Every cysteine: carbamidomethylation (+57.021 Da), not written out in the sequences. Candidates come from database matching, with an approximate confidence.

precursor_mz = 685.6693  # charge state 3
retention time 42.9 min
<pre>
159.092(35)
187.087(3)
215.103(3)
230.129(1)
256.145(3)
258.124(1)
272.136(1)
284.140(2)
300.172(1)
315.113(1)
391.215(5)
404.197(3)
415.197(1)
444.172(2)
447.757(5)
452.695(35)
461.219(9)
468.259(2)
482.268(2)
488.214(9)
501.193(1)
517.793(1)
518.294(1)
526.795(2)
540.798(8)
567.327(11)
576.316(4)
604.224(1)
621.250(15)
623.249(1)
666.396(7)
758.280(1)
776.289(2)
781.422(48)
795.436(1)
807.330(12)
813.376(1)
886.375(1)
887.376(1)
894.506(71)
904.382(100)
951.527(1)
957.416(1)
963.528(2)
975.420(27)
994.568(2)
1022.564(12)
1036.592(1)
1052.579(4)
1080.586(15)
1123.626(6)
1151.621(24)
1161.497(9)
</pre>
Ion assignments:
  404.197 y(3)+ +PCK
  461.219 y(4)+ +G
  621.250 y(5)+ +C
  807.330 y(6)+ +W
  904.382 y(7)+ +P
  452.695 y(7)++
  975.420 y(8)+ +A
  488.214 y(8)++
  1161.497 y(9)+ +W
  272.136 b(2)+ +DR
  468.259 b(4)+ +PV
  567.327 b(5)+ +V
  666.396 b(6)+ +V
  781.422 b(7)+ +D
  391.215 b(7)++
  894.506 b(8)+ +L
  447.757 b(8)++
  1080.586 b(9)+ +W
  540.798 b(9)++
  1151.621 b(10)+ +A
  576.316 b(10)++
  604.224 y(5)-NH3+
  1123.626 a(10)+
  215.103 int VD
  230.129 int WA-CO
  256.145 int PW-CO
  258.124 int WA
  284.140 int PW
  300.172 int LW
  315.113 int CGP
  415.197 int DLW
  444.172 int PWC
  501.193 int PWCG
  758.280 int PWCGPC
  159.092 W immonium
Candidates, best first:
  DRPVVVDLWAPWCGPCK | 99%
Formula: C93H139N25O24S2; Calculated monoisotopic mass: 2053.9866 Da; Mass error: -0.3 ppm; Cleavages seen: 12 of 16; Protein's organism: Ferrimicrobium acidiphilum; Order not shown by the fragments: D1-R2, P3-V4, P15-K17

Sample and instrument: The sample under study is from Ferrimicrobium acidiphilum DSM 19497. Sample details: strain: DSM 19497; material: cells. The peptides come from proteins digested with trypsin. Precursors were fragmented using HCD; instrument: Orbitrap Fusion.